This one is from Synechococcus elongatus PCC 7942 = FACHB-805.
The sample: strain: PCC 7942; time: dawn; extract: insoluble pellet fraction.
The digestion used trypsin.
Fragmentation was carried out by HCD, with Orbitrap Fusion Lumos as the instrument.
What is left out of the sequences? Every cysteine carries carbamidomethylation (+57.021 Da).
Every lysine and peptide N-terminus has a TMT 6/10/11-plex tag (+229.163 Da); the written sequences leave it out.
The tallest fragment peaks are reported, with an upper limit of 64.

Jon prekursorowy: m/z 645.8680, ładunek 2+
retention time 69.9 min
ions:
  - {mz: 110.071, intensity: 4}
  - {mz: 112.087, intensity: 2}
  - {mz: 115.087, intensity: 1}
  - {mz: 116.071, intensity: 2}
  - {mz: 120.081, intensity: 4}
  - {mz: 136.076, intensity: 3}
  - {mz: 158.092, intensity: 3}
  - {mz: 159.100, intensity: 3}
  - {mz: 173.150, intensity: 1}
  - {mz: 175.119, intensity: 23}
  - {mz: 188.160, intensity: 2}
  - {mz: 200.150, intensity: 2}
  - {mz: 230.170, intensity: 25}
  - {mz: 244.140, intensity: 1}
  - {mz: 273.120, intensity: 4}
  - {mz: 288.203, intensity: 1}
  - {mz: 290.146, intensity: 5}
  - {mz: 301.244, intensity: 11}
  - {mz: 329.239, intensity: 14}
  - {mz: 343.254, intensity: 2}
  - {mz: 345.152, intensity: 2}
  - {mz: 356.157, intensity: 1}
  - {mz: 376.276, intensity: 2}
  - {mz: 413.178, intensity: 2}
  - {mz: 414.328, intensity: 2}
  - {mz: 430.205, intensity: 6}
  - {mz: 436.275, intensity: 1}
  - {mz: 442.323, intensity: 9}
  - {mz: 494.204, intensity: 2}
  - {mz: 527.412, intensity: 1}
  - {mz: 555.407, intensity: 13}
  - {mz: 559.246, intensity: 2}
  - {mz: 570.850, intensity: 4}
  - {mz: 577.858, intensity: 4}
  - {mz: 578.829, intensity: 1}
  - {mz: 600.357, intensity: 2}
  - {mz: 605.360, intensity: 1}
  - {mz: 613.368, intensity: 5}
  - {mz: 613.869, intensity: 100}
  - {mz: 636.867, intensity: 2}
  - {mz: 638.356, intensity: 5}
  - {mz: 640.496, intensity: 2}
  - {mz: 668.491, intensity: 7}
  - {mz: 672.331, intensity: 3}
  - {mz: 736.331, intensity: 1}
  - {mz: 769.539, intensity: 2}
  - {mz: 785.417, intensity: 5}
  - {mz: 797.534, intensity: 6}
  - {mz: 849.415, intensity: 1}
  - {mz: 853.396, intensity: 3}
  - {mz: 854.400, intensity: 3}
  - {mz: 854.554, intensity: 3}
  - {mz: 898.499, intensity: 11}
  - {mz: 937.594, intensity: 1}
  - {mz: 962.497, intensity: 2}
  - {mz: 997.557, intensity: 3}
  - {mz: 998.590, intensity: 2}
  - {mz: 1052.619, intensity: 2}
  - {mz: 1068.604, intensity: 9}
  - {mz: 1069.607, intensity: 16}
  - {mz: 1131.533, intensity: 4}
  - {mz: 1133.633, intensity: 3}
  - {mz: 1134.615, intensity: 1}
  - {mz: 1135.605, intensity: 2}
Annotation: immonium R-NH3 at 112.087 | y1-NH3 at 158.092 | y1 at 175.119 | cleaved tag at 230.170 | y2-NH3 at 273.120 | y2 at 290.146 | a1 at 301.244 | b1 at 329.239 | a2 at 414.328 | y4-CH4SO at 430.205 | b2 at 442.323 | y4 at 494.204 | a3 at 527.412 | b3 at 555.407 | y5-CH4SO at 559.246 | prec-CH4SO(2+) at 613.869 | prec-H2O(2+) at 636.867 | a4 at 640.496 | b4 at 668.491 | y6-CH4SO at 672.331 | y6 at 736.331 | a5 at 769.539 | y7-CH4SO at 785.417 | b5 at 797.534 | y7 at 849.415 | b6 at 854.554 | y8-CH4SO at 898.499 | b7-CH4SO at 937.594 | y8 at 962.497 | b8-CH4SO at 1052.619
Leading candidate: VILIEGM[Oxidation]DR 0.99
Modified residues: oxidation on M7 | Elemental formula: C53[13C]4H100N13[15N]O17S | Matched intensity: 73% | Bonds covered: 8 of 8 | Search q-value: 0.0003 | Neutral mass: 1289.721 Da | Order not shown by the fragments: none